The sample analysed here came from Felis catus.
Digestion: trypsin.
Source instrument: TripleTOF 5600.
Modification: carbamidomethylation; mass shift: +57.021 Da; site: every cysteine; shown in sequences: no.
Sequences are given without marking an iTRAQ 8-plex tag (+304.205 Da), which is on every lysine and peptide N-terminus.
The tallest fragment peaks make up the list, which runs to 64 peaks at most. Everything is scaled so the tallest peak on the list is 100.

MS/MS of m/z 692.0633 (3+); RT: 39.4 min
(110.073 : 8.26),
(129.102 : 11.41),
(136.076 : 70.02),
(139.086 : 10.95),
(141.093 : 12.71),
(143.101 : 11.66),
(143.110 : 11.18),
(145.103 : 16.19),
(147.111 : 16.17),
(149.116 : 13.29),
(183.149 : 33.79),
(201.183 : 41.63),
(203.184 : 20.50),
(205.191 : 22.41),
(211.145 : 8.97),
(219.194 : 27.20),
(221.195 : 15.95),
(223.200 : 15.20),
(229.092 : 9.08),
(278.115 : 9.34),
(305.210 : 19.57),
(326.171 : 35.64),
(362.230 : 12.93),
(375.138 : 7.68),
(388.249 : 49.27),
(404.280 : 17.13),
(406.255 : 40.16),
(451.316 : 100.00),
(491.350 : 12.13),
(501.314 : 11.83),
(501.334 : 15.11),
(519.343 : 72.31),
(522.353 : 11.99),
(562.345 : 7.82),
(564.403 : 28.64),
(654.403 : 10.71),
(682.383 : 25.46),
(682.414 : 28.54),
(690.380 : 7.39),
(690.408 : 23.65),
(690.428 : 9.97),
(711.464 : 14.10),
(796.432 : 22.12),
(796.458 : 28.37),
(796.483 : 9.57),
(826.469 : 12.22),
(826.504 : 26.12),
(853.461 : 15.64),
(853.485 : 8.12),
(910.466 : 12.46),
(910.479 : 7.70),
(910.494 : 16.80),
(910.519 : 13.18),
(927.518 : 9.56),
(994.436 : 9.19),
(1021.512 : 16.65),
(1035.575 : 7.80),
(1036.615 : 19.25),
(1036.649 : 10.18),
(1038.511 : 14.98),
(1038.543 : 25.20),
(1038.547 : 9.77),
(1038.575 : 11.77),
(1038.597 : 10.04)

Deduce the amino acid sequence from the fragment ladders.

Since the precursor at m/z 692.0633 has charge 3+, its neutral mass is 2073.168 Da.

Beginning at water plus a proton (19.018), read the y ions from the C-terminus:
y1 451.316: +432.298 = K(+304.21)
y2 564.403: +113.087 = L/I
y3 711.464: +147.061 = F
y4 826.504: +115.040 = D
y6 1036.649: +210.145 = a gap consistent with L/I + P
From the last y ion to the intact peptide (MH+): 1037.53 = a stretch of undetermined residues

b ladder, read from the N-terminal end, beginning with a proton (1.007):
b1 406.255: +405.248 = T with the terminal +304.21
b2 519.343: +113.088 = L/I
b3 682.414: +163.071 = Y
b4 796.458: +114.044 = N
b5 910.494: +114.036 = N
b6 1038.547: +128.053 = Q

That gives TLYNNQ[210.145 Da]DFLK; these steps do not settle the rest. Mass does not tell L from I, so L stands for either.

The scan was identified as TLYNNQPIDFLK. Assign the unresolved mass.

The gap of 210.145 is PI, calculated 210.137.
Whole peptide: calculated 2073.172 Da, measured 2073.168.

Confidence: 0.99
What each peak is:
136.076 imm(Y)
183.149 int PI-CO
211.145 int PI
229.092 int NN
278.115 int YN
326.171 int PID
406.255 b1
451.316 y1
491.350 a2
501.334 b2-H2O
519.343 b2
564.403 y2
654.403 a3
682.414 b3
711.464 y3
796.458 b4
826.469 y11-NH3++
826.504 y4
910.494 b5
1021.512 b6-NH3
1036.649 y6
1038.547 b6